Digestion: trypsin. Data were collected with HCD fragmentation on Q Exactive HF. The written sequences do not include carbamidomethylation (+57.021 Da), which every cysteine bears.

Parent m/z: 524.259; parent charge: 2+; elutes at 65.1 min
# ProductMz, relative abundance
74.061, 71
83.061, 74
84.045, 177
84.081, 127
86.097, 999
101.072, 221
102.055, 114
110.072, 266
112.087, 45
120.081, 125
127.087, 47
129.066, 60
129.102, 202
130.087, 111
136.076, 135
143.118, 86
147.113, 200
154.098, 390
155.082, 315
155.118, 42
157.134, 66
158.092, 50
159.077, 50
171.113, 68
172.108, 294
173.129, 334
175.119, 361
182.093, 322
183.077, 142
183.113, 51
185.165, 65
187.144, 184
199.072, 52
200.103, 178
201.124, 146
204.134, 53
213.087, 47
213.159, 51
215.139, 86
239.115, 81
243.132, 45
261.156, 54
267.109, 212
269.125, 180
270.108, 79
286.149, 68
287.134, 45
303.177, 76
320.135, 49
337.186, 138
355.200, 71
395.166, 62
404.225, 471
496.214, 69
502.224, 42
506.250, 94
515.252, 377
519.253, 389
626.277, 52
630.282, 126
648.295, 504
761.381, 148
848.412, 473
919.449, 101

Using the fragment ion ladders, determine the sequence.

For precursor m/z 524.259 and charge 2+: neutral mass 1046.503 Da.

The y series goes from the C-terminus, and its starting value is water plus a proton (19.018):
y1 175.119: +156.101 = R
y2 303.177: +128.058 = Q
y3 404.225: +101.048 = T
y4 519.253: +115.028 = D
y5 648.295: +129.042 = E
y6 761.381: +113.086 = L/I
y7 848.412: +87.031 = S
y8 919.449: +71.037 = A
Step from the last y ion to MH+: 128.06 = Q

Reading from the N-terminal end, the b series starts at a proton (1.007):
b2 200.103: +199.096 = a gap, perhaps A + Q
b3 287.134: +87.031 = S

matched_peptide = QASLEDTQR; calculated_mass = 1046.499 Da. The masses do not tell L from I, so that choice is not read from the ladders.

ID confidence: firm
Marked peaks: imm. T at 74.06 | imm. E-H2O at 84.05 | imm. L/I at 86.10 | a1 at 101.07 | imm. E at 102.06 | imm. R-NH3 at 112.09 | y1-NH3 at 158.09 | int AS at 159.08 | a2 at 172.11 | int SL-CO at 173.13 | y1 at 175.12 | b2-H2O at 182.09 | b2-NH3 at 183.08 | int SL-H2O at 183.11 | b2 at 200.10 | int SL at 201.12 | int LE-CO at 215.14 | int LE at 243.13 | b3-H2O at 269.13 | b3-NH3 at 270.11 | y2-NH3 at 286.15 | b3 at 287.13 | y2 at 303.18 | y3 at 404.23 | y4-NH3 at 502.22 | prec-H2O^2 at 515.25 | y4 at 519.25 | b6-H2O at 626.28 | y5-H2O at 630.28 | y5 at 648.30 | y6 at 761.38 | y7 at 848.41 | y8 at 919.45